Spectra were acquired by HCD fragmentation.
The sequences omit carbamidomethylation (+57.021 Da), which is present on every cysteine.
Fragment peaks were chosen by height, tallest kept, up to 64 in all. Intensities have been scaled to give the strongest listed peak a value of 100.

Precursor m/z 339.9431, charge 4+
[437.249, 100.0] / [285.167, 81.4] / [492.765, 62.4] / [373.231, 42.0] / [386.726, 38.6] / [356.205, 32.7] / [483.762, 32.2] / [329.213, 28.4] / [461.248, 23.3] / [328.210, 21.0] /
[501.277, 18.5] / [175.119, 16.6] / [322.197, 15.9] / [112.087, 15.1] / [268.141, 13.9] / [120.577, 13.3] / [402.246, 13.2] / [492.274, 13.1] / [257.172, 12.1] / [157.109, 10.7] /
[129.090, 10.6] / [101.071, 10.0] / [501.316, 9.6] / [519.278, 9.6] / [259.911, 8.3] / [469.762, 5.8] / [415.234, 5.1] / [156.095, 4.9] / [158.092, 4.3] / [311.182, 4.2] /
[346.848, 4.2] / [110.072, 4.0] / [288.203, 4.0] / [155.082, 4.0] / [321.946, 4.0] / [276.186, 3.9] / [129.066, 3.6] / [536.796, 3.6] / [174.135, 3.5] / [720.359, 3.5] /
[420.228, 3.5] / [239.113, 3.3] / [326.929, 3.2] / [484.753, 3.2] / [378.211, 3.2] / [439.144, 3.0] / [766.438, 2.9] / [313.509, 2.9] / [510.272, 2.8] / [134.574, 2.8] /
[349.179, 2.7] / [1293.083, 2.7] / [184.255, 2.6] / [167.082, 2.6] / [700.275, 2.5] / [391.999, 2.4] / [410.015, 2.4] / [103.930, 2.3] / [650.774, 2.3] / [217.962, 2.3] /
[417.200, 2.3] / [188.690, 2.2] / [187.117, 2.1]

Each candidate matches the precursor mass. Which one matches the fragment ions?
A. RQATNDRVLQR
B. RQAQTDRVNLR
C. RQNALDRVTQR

B

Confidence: 0.99
Peak annotations:
101.071  Q immonium
112.087  R-NH3 immonium
134.574  b2-NH3++
157.109  y1-H2O
158.092  y1-NH3
175.119  y1
257.172  a2
268.141  b2-NH3
285.167  b2
288.203  y2
328.210  a3
329.213  y5++
356.205  b3
378.211  y6-NH3++
386.726  y6++
402.246  y3
437.249  y7++
492.274  y8-H2O++
492.765  y8-NH3++
501.277  y8++
501.316  y4
536.796  y9++